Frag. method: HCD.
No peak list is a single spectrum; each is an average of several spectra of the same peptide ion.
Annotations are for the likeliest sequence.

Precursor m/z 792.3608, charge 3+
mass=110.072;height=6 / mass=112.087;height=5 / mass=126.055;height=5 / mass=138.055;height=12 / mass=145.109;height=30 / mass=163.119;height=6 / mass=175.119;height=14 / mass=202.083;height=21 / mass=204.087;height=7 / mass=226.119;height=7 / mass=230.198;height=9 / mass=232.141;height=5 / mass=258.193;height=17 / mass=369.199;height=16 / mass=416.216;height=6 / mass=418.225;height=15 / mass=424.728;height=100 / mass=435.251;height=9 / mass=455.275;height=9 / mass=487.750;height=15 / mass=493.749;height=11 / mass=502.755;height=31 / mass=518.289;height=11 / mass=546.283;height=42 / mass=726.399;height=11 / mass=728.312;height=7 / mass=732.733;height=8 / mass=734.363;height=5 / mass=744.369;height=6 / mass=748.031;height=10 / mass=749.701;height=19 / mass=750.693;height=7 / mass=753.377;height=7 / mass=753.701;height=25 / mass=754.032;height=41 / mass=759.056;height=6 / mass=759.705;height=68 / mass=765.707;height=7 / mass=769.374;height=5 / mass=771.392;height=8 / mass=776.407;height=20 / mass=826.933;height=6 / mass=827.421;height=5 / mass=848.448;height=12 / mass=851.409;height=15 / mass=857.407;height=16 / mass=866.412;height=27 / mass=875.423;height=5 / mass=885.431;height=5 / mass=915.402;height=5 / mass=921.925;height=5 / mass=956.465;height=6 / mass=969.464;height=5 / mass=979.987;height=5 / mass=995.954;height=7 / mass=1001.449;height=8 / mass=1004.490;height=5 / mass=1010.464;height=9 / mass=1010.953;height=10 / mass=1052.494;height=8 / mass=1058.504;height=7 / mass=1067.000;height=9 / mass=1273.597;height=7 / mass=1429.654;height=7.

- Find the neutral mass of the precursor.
  2374.061 Da, found by subtracting 1.00728 from the m/z and multiplying the difference by 3.

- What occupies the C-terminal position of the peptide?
  Arginine, i.e. R.

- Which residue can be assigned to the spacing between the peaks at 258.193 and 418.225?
  The gap is 160.032, which matches cysteine (C) with carbamidomethylation, residue mass 160.031.

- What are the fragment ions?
  175.119	y1 +R
232.141	y2 +G
369.199	y3 +H
848.448	y7
424.728	y7(2+)
915.402	y16(2+)
258.193	b1 +(itraq4)-L
418.225	b2 +C(cam)
546.283	b3 +Q
771.392	b5 +PQ
885.431	b6 +N
956.465	b7 +A
1273.597	b10 +TTD
734.363	y6-NH3
416.216	y7-NH3(2+)
502.755	y9-H3PO4(2+)
866.412	y16-H3PO4(2+)
1010.464	y18-H3PO4(2+)
753.377	b5-H2O
1429.654	b12-H3PO4
230.198	a1
518.289	a3
759.705	prec-H3PO4(3+)
226.119	int. QP
110.072	imm H
112.087	imm R-NH3
145.109	cleaved tag
1010.953	y18-H3PO4(2+) iso1

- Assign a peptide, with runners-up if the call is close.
  (itraq4)-LC(cam)QPQNATTDSS(ph)PPREHGR
Estimated probability: 95%
Runners-up: (itraq4)-LC(cam)QPQNATTDS(ph)SPPREHGR [5%]
The fragments leave the site open.